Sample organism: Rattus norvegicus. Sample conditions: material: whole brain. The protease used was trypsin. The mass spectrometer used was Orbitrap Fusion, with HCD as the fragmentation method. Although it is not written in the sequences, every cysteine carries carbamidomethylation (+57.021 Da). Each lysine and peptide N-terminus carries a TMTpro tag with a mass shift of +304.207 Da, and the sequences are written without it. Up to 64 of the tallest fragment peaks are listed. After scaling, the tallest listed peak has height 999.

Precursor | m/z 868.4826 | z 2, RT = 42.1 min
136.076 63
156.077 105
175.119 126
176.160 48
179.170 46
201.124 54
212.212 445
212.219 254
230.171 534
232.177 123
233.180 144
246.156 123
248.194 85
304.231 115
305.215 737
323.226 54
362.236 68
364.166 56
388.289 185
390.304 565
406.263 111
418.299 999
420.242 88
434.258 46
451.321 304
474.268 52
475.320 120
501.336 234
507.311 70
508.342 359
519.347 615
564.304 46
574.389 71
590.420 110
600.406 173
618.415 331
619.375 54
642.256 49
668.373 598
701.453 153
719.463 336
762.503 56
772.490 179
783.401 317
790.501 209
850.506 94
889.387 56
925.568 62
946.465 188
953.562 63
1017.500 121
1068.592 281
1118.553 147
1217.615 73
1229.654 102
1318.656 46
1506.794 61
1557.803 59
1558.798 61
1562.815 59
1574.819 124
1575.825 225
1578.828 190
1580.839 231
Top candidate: LTVTAYDCGK 0.99
Mods: only the fixed ones
Monoisotopic mass: 1734.9472 Da
Error: +2.0 ppm
Intensity explained: 62%
Backbone bonds with an ion: 9 of 9
Protein match: Calsyntenin-1 (Clstn1, Q6Q0N0)
Protein's organism: Rattus norvegicus
Precursor neutral mass: 1734.951 Da
Order taken from the database: none
Matched peaks: imm Y (136.076), int. TV (201.124), tag ion (305.215), a1 (390.304), b1 (418.299), y1 (451.321), b2-H2O (501.336), y2 (508.342), b2 (519.347), a3 (590.420), b3-H2O (600.406), b3 (618.415), y3 (668.373), b4-H2O (701.453), b4 (719.463), a5 (762.503), b5-H2O (772.490), y4 (783.401), b5 (790.501), a6 (925.568), y5 (946.465), b6 (953.562), y6 (1017.500), b7 (1068.592), y7 (1118.553), y8 (1217.615), y9 (1318.656)